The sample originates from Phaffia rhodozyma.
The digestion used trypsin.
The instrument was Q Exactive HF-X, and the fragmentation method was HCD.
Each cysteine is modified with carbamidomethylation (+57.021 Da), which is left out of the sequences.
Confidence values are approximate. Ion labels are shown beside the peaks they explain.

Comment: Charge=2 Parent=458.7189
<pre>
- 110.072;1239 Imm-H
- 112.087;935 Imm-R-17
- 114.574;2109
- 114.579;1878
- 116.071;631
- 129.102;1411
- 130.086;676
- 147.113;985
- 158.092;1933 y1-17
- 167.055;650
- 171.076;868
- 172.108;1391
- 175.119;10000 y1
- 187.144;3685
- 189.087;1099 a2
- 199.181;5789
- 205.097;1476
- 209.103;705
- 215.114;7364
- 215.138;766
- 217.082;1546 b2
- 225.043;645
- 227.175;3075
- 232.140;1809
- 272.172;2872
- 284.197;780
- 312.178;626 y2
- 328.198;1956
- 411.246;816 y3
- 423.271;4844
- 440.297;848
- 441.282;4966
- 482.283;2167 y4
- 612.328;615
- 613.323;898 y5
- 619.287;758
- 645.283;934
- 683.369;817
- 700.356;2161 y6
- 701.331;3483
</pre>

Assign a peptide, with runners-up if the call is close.
TDSMAVHR 99%

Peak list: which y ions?
y1, y2, y3, y4, y5 and y6.

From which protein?
Uncharacterized protein (A0A0F7SU17), residues 455 to 462.

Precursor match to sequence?
m/z calculated: 458.7189. Resulting error: 0.0 ppm.